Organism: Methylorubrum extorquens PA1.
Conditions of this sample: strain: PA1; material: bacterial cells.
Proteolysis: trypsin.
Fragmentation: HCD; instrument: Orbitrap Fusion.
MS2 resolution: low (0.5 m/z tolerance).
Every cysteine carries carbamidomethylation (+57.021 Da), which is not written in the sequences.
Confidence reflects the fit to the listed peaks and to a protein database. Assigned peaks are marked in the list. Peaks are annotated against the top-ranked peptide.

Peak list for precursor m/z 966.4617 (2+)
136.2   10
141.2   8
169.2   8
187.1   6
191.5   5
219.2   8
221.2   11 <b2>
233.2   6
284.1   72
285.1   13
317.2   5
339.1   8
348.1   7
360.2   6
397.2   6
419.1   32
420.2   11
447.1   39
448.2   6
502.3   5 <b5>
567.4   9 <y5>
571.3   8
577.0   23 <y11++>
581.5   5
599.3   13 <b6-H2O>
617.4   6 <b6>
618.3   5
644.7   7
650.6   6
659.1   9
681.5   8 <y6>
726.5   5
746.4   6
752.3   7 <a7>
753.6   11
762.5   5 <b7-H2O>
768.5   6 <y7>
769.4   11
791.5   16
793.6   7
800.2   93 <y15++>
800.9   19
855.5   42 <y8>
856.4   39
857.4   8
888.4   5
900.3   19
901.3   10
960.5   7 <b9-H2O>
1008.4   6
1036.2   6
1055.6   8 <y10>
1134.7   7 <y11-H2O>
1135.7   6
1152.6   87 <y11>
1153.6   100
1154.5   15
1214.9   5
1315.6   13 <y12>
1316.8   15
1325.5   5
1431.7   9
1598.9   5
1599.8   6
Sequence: YGLPADYPTVSSNYSAAR
Probability: 99%
Chemical formula: C86H126N22O29
Calculated monoisotopic mass: 1930.9061 Da
Matched intensity: 36%
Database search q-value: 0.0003
Residues whose order the peaks leave open: Y1-G2, P4-A5, T9-V10, Y14-R18